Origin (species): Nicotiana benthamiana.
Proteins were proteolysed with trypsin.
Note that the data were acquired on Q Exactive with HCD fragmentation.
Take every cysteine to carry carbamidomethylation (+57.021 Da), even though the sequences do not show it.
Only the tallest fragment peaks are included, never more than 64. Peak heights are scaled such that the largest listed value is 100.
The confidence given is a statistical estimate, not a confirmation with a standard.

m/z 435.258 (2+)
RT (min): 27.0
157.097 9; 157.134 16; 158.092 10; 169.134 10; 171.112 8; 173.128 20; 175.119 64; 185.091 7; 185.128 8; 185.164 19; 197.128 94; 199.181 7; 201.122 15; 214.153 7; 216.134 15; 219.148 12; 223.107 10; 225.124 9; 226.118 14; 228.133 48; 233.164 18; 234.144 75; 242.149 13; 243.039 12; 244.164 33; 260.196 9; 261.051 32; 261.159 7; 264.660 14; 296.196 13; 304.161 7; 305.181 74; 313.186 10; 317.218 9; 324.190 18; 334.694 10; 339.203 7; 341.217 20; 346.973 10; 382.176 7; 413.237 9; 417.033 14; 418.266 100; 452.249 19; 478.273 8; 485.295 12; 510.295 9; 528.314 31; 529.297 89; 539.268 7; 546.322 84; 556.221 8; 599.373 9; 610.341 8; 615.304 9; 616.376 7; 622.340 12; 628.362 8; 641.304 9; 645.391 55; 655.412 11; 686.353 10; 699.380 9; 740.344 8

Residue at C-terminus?
Residue: lysine (K).

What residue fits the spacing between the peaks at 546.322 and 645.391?
The distance between the peaks is 99.069, which fits the residue mass of valine (V), 99.068.

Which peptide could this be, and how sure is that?
(-17.03)-QIVQLASK
Assignment confidence: 98%
Not ruled out: none

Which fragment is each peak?
157.134	int LA-CO
185.128	int LA
197.128	a(2)
201.122	y(4)-NH3++
214.153	int QL-CO
216.134	y(2)-H2O
225.124	b(2)
228.133	int VQ
234.144	y(2)
242.149	int QL
264.660	y(5)-H2O++
296.196	a(3)
305.181	y(3)
313.186	int QLA
324.190	b(3)
341.217	int IVQ
418.266	y(4)
452.249	b(4)
528.314	y(5)-H2O
529.297	y(5)-NH3
546.322	y(5)
628.362	y(6)-NH3
645.391	y(6)

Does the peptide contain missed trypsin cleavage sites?
The peptide contains none.

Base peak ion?
That's y(4) at m/z 418.266, in other words the last 4 residues (LASK), charge 1+.

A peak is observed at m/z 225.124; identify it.
m/z 225.124 = b(2); the first 2 residues (QI), charge 1+.